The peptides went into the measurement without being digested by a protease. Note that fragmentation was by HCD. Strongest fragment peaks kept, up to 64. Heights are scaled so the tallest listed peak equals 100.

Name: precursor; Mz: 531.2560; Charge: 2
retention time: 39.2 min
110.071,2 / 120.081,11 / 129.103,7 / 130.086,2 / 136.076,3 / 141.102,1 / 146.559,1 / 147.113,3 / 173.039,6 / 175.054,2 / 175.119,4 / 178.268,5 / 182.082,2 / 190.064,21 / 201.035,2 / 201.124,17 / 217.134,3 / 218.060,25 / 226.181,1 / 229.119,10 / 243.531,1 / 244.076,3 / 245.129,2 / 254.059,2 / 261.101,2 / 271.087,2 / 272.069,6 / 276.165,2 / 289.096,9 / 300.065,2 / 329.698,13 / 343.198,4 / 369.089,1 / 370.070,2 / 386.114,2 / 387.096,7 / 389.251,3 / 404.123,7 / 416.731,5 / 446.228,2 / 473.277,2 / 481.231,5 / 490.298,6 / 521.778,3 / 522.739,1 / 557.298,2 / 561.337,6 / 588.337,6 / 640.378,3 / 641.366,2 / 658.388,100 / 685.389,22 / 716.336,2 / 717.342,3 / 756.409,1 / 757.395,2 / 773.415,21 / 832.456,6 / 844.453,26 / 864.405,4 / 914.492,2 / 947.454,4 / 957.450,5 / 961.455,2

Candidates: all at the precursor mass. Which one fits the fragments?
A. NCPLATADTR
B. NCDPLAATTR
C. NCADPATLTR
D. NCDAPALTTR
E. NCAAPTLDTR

NCADPATLTR, choice C.

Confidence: very strong
Assigned peaks: y6 at 658.388; y8 at 844.453; b2 at 218.060; a2 at 190.064; y7 at 773.415; y6 2+ at 329.698; b3 at 289.096; b4 at 404.123; b4-NH3 at 387.096; b3-NH3 at 272.069; y5 at 561.337; y4 at 490.298; y1 at 175.119; y9 at 947.454; y3 at 389.251; y6-H2O at 640.378; b2-NH3 at 201.035; y2 at 276.165; y6-NH3 at 641.366; y4-NH3 at 473.277; b3-H2O at 271.087; a3 at 261.101; b4-H2O at 386.114; internal CA at 175.054; parent-NH3 2+ at 522.739